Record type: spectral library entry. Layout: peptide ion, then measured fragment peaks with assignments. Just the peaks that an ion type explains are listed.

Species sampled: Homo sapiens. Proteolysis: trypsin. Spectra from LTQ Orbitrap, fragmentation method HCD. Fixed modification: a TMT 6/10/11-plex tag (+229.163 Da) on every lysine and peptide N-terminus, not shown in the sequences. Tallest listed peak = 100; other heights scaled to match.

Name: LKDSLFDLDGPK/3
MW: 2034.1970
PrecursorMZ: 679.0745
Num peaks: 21
120.081 15 imm F
201.124 6 int. SL
230.171 77 intact tag
237.168 8 y2++
315.260 8 a1
343.255 9 b1
376.276 36 y1
408.274 72 b3++
451.790 31 b4++
473.329 23 y2
508.332 18 b5++
530.351 100 y3
581.866 10 b6++
639.380 77 b7++
645.377 25 y4
753.435 18 b9++
758.462 17 y5
815.542 11 b3
873.490 9 y6
1020.559 7 y7
1277.752 10 b7
Estimated probability: 99%

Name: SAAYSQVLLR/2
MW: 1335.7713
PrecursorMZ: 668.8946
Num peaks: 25
112.087 10 imm R-NH3
136.076 29 imm Y
158.093 16 y1-NH3
175.119 100 y1
216.098 14 int. SQ
230.170 87 intact tag
271.177 13 y2-NH3
289.207 17 a1
317.202 27 b1
360.244 10 a2
384.260 9 y3-NH3
388.239 18 b2
459.277 48 b3
622.340 42 b4
691.363 13 b5-H2O
709.372 33 b5
715.449 9 y6
809.436 16 a6
819.421 15 b6-H2O
837.431 77 b6
878.509 15 y7
936.499 37 b7
949.548 17 y8
1020.583 22 y9
1049.584 15 b8
Estimated probability: 99%

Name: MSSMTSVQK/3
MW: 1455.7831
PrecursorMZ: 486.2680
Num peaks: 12
230.170 100 intact tag
358.265 7 y1-H2O
376.276 71 y1
448.243 8 b2
504.335 32 y2
507.280 6 a3
517.263 9 b3-H2O
535.275 38 b3
638.324 8 a4
666.315 14 b4
749.354 7 b5-H2O
836.385 9 b6-H2O
Estimated probability: 99%

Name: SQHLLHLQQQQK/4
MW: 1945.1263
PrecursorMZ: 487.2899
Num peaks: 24
110.071 100 imm H
223.156 11 int. HL-CO
230.171 26 intact tag
251.151 11 int. HL
291.664 18 b3++
317.202 5 b1
348.206 17 b4++
364.235 6 int. HLL
376.276 35 y1
404.748 8 b5++
417.266 3 a2
445.261 20 b2
473.278 23 b6++
504.335 16 y2
529.819 6 b7++
554.326 4 a3
582.320 24 b3
593.848 4 b8++
615.367 8 y3-NH3
632.391 4 y3
667.412 3 a4
695.404 19 b4
743.424 2 y4-NH3
808.488 30 b5
Estimated probability: 99%